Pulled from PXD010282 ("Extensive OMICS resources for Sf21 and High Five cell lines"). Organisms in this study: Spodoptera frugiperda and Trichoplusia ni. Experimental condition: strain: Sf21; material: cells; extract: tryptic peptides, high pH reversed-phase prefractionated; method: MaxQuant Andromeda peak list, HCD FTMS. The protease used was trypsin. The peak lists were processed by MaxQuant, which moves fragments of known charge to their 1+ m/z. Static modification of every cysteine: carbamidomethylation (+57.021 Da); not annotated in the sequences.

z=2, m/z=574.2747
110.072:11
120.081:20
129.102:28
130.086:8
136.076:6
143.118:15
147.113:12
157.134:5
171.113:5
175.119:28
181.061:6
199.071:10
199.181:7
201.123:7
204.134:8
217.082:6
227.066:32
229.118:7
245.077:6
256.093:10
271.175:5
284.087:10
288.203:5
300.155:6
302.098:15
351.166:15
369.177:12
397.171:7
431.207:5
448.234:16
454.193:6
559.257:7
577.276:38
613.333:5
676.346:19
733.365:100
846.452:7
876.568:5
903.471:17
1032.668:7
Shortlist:
* EDGLGVECLR (near certain, 99%)
Modified residues: only the fixed ones
Formula: C46H78N14O18S
Matched intensity: 65%
Cleavages seen: 8 of 9
Neutral mass: 1146.535 Da
Order taken from the database: E1-D2
Identified fragments: y1+ = 175.119, y2+ = 288.203, y3+ = 448.234, y4+ = 577.276, y5+ = 676.346, y6+ = 733.365, y7+ = 846.452, y8+ = 903.471, b2+ = 245.077, b3+ = 302.098, y2-NH3+ = 271.175, y3-NH3+ = 431.207, b2-H2O+ = 227.066, b3-H2O+ = 284.087, b4-H2O+ = 397.171, b5-H2O+ = 454.193, a2+ = 217.082, int(GL-CO) = 143.118, int(GL) = 171.113, int(VE-CO) = 201.123, int(VE) = 229.118